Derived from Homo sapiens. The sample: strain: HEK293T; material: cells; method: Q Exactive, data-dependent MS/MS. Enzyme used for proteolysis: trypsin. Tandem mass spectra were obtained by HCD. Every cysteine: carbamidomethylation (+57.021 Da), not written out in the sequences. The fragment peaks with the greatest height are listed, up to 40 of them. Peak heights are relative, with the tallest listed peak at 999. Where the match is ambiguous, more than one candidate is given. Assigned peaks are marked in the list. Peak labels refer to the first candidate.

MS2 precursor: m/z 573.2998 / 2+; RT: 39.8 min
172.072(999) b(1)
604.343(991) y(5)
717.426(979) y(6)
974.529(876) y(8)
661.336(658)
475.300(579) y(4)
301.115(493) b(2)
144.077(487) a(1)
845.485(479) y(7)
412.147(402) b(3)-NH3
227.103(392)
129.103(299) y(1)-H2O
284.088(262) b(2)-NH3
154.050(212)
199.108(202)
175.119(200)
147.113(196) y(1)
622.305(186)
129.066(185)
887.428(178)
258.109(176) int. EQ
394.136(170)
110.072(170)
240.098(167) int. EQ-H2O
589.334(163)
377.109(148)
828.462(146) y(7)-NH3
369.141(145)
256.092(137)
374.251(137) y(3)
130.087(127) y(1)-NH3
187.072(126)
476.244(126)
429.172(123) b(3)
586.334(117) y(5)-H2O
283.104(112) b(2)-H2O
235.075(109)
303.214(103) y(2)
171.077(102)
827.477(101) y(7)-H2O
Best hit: [+43.0058]-QEQLETARK
Estimated probability: 99%
Modifications: carbamylation on the N-terminus | Chemical formula: C46H80N16O18 | Mass error: +1.2 ppm | Explained intensity: 70% | Backbone bonds with an ion: 8 of 8 | Measured neutral mass: 1144.585 Da